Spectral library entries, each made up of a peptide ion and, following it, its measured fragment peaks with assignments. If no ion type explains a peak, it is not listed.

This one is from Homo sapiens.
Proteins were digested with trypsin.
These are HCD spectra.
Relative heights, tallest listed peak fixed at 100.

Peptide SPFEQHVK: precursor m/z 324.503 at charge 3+
> 110.072|39.0 (imm H)
> 120.081|100.0 (imm F)
> 129.102|32.2 (y1-18)
> 130.086|23.4 (y1-17)
> 147.113|33.0 (y1)
> 157.097|40.2 (a2)
> 185.091|11.4 (b2)
> 246.182|17.0 (y2)
> 295.492|44.2 (y7^3+)
> 311.669|19.5 (y5-18^2+)
> 365.192|7.5 (int QHV)
> 377.156|13.2 (int EQH-18)
> 383.240|12.3 (y3)
> 394.209|20.4 (y6^2+)
> 395.168|13.3 (int EQH)
> 493.289|17.9 (y4-18)
> 511.299|21.1 (y4)
> 542.235|13.5 (int FEQH)
> 640.343|30.8 (y5)
> 787.411|17.2 (y6)
Posterior probability: 0.99

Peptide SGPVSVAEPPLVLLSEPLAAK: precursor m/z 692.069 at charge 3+
> 102.056|16.1 (imm E)
> 129.103|31.8 (y1-18)
> 130.087|16.6 (y1-17)
> 147.113|31.0 (y1)
> 155.082|10.1 (int GP)
> 169.134|34.9 (int PV-28)
> 173.093|11.1 (int AE-28)
> 183.149|29.5 (int PL-28)
> 185.165|11.4 (int LV-28)
> 187.108|11.3 (int VS)
> 197.128|11.1 (int PV)
> 199.181|22.3 (int LL-28)
> 201.087|10.1 (int AE)
> 201.124|19.4 (y2-17)
> 211.145|28.8 (int PL)
> 213.160|11.5 (int LV)
> 218.150|19.1 (y2)
> 227.176|13.3 (int LL)
> 242.114|11.2 (b3)
> 254.151|33.8 (int GPV)
> 282.182|20.4 (int PLA)
> 289.188|21.7 (y3)
> 308.198|16.1 (int PPL)
> 313.188|27.9 (a4)
> 341.184|17.2 (b4)
> 353.219|10.7 (int PLAA)
> 407.266|22.2 (int PPLV)
> 499.326|67.4 (y5)
> 509.271|11.9 (b6-18)
> 520.350|11.6 (int PPLVL)
> 628.373|24.8 (y6)
> 674.418|62.5 (y13^2+)
> 709.354|17.2 (b8-18)
> 715.398|100.0 (y7)
> 727.364|48.7 (b8)
> 824.412|15.6 (b9)
> 828.484|72.9 (y8)
> 941.572|50.5 (y9)
> 1034.554|51.0 (b11)
> 1040.628|15.1 (y10)
> 1133.621|33.1 (b12)
Posterior probability: 0.99

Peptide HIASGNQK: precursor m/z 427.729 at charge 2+
> 101.072|3.5 (imm Q)
> 110.072|100.0 (imm H)
> 129.103|16.1 (y1-18)
> 130.087|7.4 (y1-17)
> 147.113|9.6 (y1)
> 223.156|52.8 (a2)
> 251.151|24.9 (b2)
> 257.162|2.8 (y2-18)
> 258.145|7.7 (y2-17)
> 275.173|2.7 (y2)
> 290.648|1.4 (b6^2+)
> 304.176|3.9 (b3-18)
> 322.189|1.7 (b3)
> 391.211|1.1 (b4-18)
> 418.721|1.2 (parent-18^2+)
> 419.215|4.3 (parent-17^2+)
> 446.239|1.3 (y4)
> 466.245|2.5 (b5)
> 533.269|4.7 (y5)
> 580.282|4.7 (b6)
> 587.279|4.1 (y6-17)
> 604.305|30.6 (y6)
> 708.347|1.5 (b7)
> 717.388|8.7 (y7)
Posterior probability: 0.99

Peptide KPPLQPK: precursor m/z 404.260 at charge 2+
> 129.102|50.8 (y1-18)
> 130.087|1.4 (y1-17)
> 147.113|2.6 (y1)
> 183.150|1.7 (int PL-28)
> 208.145|8.6 (b2-18)
> 209.129|4.3 (b2-17)
> 211.145|2.5 (int PL)
> 226.155|16.4 (b2)
> 227.139|1.1 (y2-17)
> 244.165|20.6 (y2)
> 291.685|9.2 (y5^2+)
> 308.196|1.5 (int PPL)
> 339.203|24.7 (int PLQ)
> 340.210|83.9 (y6^2+)
> 354.214|2.9 (y3-18)
> 355.199|6.3 (y3-17)
> 372.224|1.5 (y3)
> 395.253|4.6 (parent-18^2+)
> 395.745|18.9 (parent-17^2+)
> 436.253|21.0 (int PPLQ)
> 485.311|4.3 (y4)
> 547.329|2.9 (b5-17)
> 564.351|5.0 (b5)
> 565.336|2.1 (y5-17)
> 582.361|89.9 (y5)
> 661.408|5.8 (b6)
> 679.414|100.0 (y6)
Posterior probability: 0.99